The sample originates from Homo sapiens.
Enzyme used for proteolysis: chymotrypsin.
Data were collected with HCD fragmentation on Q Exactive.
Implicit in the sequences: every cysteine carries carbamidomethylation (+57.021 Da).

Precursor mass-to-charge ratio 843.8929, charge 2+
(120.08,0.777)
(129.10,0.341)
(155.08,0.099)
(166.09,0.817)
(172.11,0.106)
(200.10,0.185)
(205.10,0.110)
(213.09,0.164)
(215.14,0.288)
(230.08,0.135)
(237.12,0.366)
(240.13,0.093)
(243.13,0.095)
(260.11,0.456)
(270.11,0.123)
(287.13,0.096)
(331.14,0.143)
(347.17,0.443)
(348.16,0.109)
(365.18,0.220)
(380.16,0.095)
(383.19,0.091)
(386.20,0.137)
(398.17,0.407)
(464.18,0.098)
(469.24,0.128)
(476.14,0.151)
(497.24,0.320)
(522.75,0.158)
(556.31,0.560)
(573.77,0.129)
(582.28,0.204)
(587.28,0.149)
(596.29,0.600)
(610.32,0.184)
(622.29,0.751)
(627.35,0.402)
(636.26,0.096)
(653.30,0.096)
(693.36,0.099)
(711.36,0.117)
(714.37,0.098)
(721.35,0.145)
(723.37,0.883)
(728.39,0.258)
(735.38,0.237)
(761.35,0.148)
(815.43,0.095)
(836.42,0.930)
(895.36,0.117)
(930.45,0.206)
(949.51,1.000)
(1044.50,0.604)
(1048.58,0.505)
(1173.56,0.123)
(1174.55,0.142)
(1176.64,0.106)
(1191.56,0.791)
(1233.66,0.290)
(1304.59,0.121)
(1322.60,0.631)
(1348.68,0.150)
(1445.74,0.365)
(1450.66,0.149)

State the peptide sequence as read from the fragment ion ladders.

Since the precursor at m/z 843.8929 has charge 2+, its neutral mass is 1685.771 Da.

y-ion ladder, read starting at the C-terminus, from H2O plus a proton (19.018):
y1 166.09: +147.07 = F
y2 237.12: +71.03 = A
y3 365.18: +128.06 = Q
Intact peptide (MH+) less the final y ion: 1321.60 = a gap, left open

b-ion ladder, read starting at the N-terminus, from a single proton (1.007):
b? 386.20: +385.19 = a gap, left open
b? 556.31: +170.11 = a gap (could be A + V, or G + L/I, in either order)
b? 627.35: +71.04 = A
b? 728.39: +101.04 = T
b? 815.43: +87.04 = S
b? 930.45: +115.02 = D
b? 1044.50: +114.05 = N
b? 1191.56: +147.06 = F
b? 1322.60: +131.04 = M
b? 1450.66: +128.06 = Q
Last b ion to MH+ minus water: 218.11 = a gap (could be A + F, in either order)

These singly charged ions give only part of the sequence: <385.19><170.11>ATSDNFMQAF.

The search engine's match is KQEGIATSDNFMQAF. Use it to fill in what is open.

The gap of 385.19 is KQE, calculated 385.196.
The gap of 170.11 is GI, calculated 170.106.
The peptide's calculated mass is 1685.772 Da.

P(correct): 0.99
Ions assigned: 120.08 imm(F), 166.09 y1, 172.11 internal QA-CO, 200.10 internal QA, 230.08 internal DN, 237.12 y2, 240.13 b2-NH3, 260.11 internal MQ, 331.14 internal MQA, 347.17 y3-H2O, 348.16 y3-NH3, 365.18 y3, 386.20 b3, 464.18 internal SDNF, 522.75 b10++, 556.31 b5, 587.28 b11-H2O++, 596.29 b11++, 610.32 b6-NH3, 627.35 b6, 653.30 b12-NH3++, 711.36 b7-NH3, 728.39 b7, 761.35 b14++, 815.43 b8, 930.45 b9, 1044.50 b10, 1173.56 b11-H2O, 1174.55 b11-NH3, 1191.56 b11, 1304.59 b12-H2O, 1322.60 b12, 1450.66 b13
Likely co-fragmented peptide: ELPDGQVITIGNERF, charge 2, m/z 844.44; its peaks: 243.13 b2, 622.29 y5, 735.38 y6, 836.42 y7, 949.51 y8, 1048.58 y9, 1176.64 y10, 1233.66 y11, 1348.68 y12, 1445.74 y13